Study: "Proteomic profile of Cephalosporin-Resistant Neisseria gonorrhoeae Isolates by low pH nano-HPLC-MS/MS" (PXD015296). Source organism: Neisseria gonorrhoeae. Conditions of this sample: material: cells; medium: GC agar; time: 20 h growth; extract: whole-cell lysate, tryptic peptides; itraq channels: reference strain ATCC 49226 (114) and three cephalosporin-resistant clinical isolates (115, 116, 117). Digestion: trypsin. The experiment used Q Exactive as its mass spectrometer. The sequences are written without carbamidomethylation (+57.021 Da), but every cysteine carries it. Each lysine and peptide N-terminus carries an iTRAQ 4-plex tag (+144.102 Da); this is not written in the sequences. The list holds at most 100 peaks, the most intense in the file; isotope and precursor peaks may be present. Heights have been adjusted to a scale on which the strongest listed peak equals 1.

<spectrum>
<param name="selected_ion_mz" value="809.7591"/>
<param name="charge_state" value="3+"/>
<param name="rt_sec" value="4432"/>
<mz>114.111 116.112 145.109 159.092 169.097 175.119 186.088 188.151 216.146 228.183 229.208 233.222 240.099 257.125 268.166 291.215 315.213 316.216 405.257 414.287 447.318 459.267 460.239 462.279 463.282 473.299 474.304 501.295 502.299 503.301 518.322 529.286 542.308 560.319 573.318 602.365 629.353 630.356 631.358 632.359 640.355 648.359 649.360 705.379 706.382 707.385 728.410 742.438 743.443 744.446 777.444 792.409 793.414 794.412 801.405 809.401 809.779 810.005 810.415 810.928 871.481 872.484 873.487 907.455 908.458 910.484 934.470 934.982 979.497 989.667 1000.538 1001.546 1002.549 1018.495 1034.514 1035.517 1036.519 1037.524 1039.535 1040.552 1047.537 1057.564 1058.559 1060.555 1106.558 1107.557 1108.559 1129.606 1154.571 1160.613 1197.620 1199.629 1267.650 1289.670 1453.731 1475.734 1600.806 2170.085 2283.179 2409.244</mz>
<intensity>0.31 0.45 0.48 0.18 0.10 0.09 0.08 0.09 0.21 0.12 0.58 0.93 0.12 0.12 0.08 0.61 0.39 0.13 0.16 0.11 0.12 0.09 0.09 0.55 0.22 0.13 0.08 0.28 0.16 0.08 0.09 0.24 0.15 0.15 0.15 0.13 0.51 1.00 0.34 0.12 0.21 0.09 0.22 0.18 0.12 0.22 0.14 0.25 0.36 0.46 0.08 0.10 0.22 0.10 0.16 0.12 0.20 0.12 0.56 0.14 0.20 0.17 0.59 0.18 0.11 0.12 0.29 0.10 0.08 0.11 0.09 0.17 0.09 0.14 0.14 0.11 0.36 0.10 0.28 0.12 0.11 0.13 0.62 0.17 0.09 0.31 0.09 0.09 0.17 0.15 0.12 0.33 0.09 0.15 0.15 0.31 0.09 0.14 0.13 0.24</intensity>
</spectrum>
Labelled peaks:
mz,ion
291.215,y1
145.109,intact tag
116.112,reporter ion
114.111,reporter ion
934.470,y14++
1039.535,y7
640.355,y4
159.092,imm(W)
1154.571,y8
542.308,b4-H2O
1160.613,b9
1453.731,y10
560.319,b4
728.410,b6
2170.085,y17
910.484,y6
1600.806,y11
1267.650,y9
459.267,b3
Candidate: LSNTPAVFWLDENRPHDK
Assignment confidence: firm
Mods: only the fixed ones; Elemental formula: C104[13C]6H167N29[15N]2O31; Intensity explained: 20%; Bond coverage: 12 of 17; Residues whose order the peaks leave open: S2-N3, P5-A6, N13-R14, P15-D17